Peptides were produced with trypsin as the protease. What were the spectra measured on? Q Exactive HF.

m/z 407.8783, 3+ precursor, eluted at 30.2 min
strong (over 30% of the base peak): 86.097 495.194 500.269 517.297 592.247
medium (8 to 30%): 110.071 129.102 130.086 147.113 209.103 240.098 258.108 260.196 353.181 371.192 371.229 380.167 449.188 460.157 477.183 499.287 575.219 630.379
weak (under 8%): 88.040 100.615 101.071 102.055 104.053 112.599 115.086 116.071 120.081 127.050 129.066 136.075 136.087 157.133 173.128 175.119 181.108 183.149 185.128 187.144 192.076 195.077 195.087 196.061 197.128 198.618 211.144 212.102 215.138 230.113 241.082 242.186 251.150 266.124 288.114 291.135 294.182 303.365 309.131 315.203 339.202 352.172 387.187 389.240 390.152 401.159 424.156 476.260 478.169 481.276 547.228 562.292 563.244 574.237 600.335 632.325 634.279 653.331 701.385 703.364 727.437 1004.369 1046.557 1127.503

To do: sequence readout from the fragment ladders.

The precursor appears at m/z 407.8783 with charge 3+; its neutral mass is 1220.613 Da.

For the y series, read from the C-terminus and start from water plus a proton (19.018):
y1 147.113: +128.095 = K
y2 260.196: +113.083 = L/I
y3 389.240: +129.044 = E
y4 517.297: +128.057 = Q
y5 630.379: +113.082 = L/I
y6 727.437: +97.058 = P
Step from the last y ion to MH+: 494.18 = a stretch that the mass alone does not identify

With a proton (1.007) as the starting point, the b ladder from the N-terminus reads:
b2 209.103: +208.096 = a gap that could be A + H
b3 266.124: +57.021 = G
b4 380.167: +114.043 = N
b5 495.194: +115.027 = D
b6 592.247: +97.053 = P

So far the sequence reads (208.096 Da)GNDPLQELK, with masses in place of the unread parts. L is written for L/I.

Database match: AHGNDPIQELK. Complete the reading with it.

Gap 208.096 -> AH (208.096)
Its calculated mass is 1220.615 Da, and the precursor gives 1220.613.

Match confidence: high
Fragment matches:
immonium L/I 86.097
immonium D 88.040
immonium Q 101.071
immonium E 102.055
immonium H 110.071
y1-H2O 129.102
y1-NH3 130.086
y1 147.113
a2 181.108
int(PI-CO) 183.149
int(HG) 195.087
b2 209.103
int(PI) 211.144
int(QE-CO) 230.113
int(QE-H2O) 240.098
y2-H2O 242.186
int(QE) 258.108
y2 260.196
b3 266.124
b6-NH3++ 288.114
int(HGN) 309.131
int(PIQ) 339.202
a4 352.172
int(IQE-H2O) 353.181
int(IQE) 371.192
y3-H2O 371.229
b4 380.167
y3 389.240
int(HGND) 424.156
b5-H2O 477.183
b5-NH3 478.169
b5 495.194
y4-H2O 499.287
y4-NH3 500.269
y4 517.297
b6-H2O 574.237
b6-NH3 575.219
b6 592.247
y5 630.379
y6 727.437